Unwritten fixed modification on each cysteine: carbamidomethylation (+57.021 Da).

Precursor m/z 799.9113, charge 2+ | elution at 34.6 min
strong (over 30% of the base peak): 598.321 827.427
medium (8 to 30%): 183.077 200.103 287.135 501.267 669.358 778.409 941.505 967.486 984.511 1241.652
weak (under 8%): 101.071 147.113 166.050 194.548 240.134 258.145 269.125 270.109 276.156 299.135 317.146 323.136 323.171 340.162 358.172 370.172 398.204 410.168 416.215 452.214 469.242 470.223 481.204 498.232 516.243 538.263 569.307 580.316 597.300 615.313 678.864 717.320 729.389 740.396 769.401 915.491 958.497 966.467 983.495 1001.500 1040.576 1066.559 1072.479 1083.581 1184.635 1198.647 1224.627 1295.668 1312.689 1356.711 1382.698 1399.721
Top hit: AQSAGTVR(cit)SAAPPQEK
Posterior probability: 99%
Mods: citrullination on R8
Formula: C66H111N21O25
Protein's organism: Homo sapiens
Order taken from the database: A1-Q2, P13-Q14
Annotated peaks: 147.11 [y1 +K]; 276.16 [y2 +E]; 501.27 [y4 +PQ]; 598.32 [y5 +P]; 669.36 [y6 +A]; 740.40 [y7 +A]; 827.43 [y8 +S]; 984.51 [y9 +R(cit)]; 1083.58 [y10 +V]; 1184.64 [y11 +T]; 1241.65 [y12 +G]; 1312.69 [y13 +A]; 1399.72 [y14 +S]; 200.10 [b2 +AQ]; 287.14 [b3 +S]; 358.17 [b4 +A]; 516.24 [b6 +GT]; 615.31 [b7 +V]; 1001.50 [b11]; 258.15 [y2-H2O]; 580.32 [y5-H2O]; 967.49 [y9-NH3]; 1066.56 [y10-NH3]; 1224.63 [y12-NH3]; 1295.67 [y13-NH3]; 1382.70 [y14-NH3]; 183.08 [b2-NH3]; 269.13 [b3-H2O]; 270.11 [b3-NH3]; 340.16 [b4-H2O]; 498.23 [b6-H2O]; 597.30 [b7-H2O]; 983.50 [b11-H2O]; 240.13 [internal-AAP]; 317.15 [internal-SAGT]; 323.17 [internal-PPQ]; 452.21 [internal-PPQE]; 101.07 [immonium Q]

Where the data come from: Organism(s): Homo sapiens. Experimental condition: material: saliva; clinical group: healthy; fraction: 3. Proteolysis: trypsin. Fragmentation type: HCD.